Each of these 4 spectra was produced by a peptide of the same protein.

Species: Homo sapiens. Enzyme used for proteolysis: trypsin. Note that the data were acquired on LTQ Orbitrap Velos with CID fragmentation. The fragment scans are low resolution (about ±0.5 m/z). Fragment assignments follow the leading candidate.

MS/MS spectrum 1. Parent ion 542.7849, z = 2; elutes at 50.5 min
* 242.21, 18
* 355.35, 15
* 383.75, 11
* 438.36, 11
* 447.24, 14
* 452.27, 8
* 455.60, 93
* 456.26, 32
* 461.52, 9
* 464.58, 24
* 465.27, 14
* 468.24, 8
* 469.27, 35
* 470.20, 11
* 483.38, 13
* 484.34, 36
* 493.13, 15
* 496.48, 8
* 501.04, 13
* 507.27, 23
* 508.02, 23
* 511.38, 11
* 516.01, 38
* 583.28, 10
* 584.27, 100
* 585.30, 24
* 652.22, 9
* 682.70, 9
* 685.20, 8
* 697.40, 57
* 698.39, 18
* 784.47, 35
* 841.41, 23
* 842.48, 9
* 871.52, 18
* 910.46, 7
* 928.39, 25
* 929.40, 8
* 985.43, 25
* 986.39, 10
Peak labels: y2 +GR[+10.0083] (242.21); y3 +L (355.35); y4 +N (469.27); y5 +D (584.27); y6 +L (697.40); y7 +S (784.47); y8 +G (841.41); y9 +S (928.39); y10 +G (985.43); y4-NH3 (452.27); y9-H2O (910.46); b6-H2O (483.38); y4 M+1 (470.20); y5 M+1 (585.30); y6 M+1 (698.39); y8 M+1 (842.48); y9 M+1 (929.40); y10 M+1 (986.39)
Best candidate: VGSGSLDNLGR[+10.0083], probability 0.99

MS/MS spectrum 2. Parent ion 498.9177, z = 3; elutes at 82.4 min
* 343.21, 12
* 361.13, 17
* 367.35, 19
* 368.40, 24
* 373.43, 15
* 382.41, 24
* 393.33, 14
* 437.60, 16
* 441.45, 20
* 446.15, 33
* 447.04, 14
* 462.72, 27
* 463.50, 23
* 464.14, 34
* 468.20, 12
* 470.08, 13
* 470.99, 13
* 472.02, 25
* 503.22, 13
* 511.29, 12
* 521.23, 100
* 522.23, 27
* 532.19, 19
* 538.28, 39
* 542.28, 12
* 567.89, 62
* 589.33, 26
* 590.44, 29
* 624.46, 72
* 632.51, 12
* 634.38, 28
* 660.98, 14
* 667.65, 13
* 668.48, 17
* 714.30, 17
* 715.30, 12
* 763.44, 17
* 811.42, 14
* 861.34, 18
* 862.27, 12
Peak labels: y3 +THK[+8.0142] (393.33); y4 +A (464.14); y5 +G (521.23); y6 +L (634.38); y7 +E (763.44); y7 2+ (382.41); y9 2+ +EE (511.29); y10 2+ +L (567.89); y11 2+ +L (624.46); b3 +C[+57.0215]SL (361.13); b7 (861.34); y5-H2O (503.22); b6-H2O (714.30); y5 M+1 (522.23); b7 M+1 (862.27)
Best candidate: C[+57.0215]SLLEEELGATHK[+8.0142], probability 0.99

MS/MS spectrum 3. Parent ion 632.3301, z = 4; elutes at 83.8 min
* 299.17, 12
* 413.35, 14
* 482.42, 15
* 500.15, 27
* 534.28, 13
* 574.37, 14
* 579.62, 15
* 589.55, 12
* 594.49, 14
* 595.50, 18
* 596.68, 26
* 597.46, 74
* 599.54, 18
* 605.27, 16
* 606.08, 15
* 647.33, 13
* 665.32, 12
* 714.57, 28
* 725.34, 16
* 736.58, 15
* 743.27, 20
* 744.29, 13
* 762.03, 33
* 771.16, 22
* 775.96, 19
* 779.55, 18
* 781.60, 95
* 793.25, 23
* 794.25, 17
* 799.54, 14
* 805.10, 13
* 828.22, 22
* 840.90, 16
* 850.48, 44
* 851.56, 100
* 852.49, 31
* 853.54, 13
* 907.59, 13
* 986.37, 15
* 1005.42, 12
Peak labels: y3 +WER[+10.0083] (500.15); y5 +QD (743.27); y7 +NE (986.37); b7 (779.55); b9 2+ +PS (482.42); b14 2+ (771.16); b15 2+ +N (828.22); b16 3+ +E (595.50); y5-H2O (725.34); b14-H2O 2+ (762.03); b13 2+ or y11 2+ (714.57); y19 3+ or b20 3+ (781.60)
Best candidate: LAALR[+10.0083]DEPSK[+8.0142]VQTLNEQDWER[+10.0083], probability 0.99

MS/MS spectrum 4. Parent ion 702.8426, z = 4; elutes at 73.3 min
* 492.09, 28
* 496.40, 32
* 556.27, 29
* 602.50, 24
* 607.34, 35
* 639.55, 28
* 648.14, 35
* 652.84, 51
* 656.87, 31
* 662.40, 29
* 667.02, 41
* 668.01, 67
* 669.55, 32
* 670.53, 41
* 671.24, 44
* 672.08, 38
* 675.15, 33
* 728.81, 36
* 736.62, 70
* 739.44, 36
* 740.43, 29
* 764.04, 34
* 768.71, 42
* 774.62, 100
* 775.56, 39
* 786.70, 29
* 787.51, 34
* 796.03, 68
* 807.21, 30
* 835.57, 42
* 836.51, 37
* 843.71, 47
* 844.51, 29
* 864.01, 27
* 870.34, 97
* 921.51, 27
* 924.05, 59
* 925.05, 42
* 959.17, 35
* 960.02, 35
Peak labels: y4 (556.27); y5 +D (671.24); y6 +K[+8.0142] (807.21); y12 2+ (739.44); y13 2+ +L (796.03); y14 2+ +K[+8.0142] (864.01); y22 3+ (870.34); y7 or y15 2+ (921.51)
Best candidate: EATSVHDLNDK[+8.0142]LENEIANK[+8.0142]DSM[+15.9949]HR[+10.0083], probability 0.99

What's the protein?
Liprin-alpha-1 (PPFIA1, Q13136).

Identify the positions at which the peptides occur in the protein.
CSLLEEELGATHK (189-201), EATSVHDLNDKLENEIANKDSMHR (335-358), LAALRDEPSKVQTLNEQDWER (560-580), VGSGSLDNLGR (664-674).

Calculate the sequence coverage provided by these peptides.
6%, that is 69 of 1202 residues.